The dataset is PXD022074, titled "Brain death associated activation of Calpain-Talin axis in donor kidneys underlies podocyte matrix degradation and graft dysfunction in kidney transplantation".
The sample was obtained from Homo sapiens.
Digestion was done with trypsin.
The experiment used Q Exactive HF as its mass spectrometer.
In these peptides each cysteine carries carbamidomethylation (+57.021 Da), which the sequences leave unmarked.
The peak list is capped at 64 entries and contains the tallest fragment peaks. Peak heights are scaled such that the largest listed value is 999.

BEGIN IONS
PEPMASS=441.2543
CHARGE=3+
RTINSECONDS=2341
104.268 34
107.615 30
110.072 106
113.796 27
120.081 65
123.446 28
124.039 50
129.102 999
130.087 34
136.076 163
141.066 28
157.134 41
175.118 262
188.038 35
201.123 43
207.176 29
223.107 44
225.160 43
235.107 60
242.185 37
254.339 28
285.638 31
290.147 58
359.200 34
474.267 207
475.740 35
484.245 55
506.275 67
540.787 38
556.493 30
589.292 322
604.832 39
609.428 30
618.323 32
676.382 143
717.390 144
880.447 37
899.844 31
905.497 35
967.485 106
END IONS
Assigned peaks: {"175.118": "y1 +R", "290.147": "y2 +D", "474.267": "y4 +AL", "589.292": "y5 +D", "717.390": "y6 +K", "359.200": "y6^2", "880.447": "y7 +Y", "967.485": "y8 +S", "484.245": "y8^2", "540.787": "y9^2 +I", "604.832": "y10^2 +K", "242.185": "b2 +LK", "225.160": "b2-NH3", "201.123": "IS internal", "136.076": "imm(Y)"}
ID: LKISYKDALDR
Match confidence: confident
Other candidates: nothing close
Precursor error: +0.7 ppm
Intensity explained: 43%
Backbone bonds with an ion: 9 of 10
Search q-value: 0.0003
Source protein: Plectin (PLEC, Q15149)
Position in protein: 4579-4589
Organism: Homo sapiens
Measured neutral mass: 1320.741 Da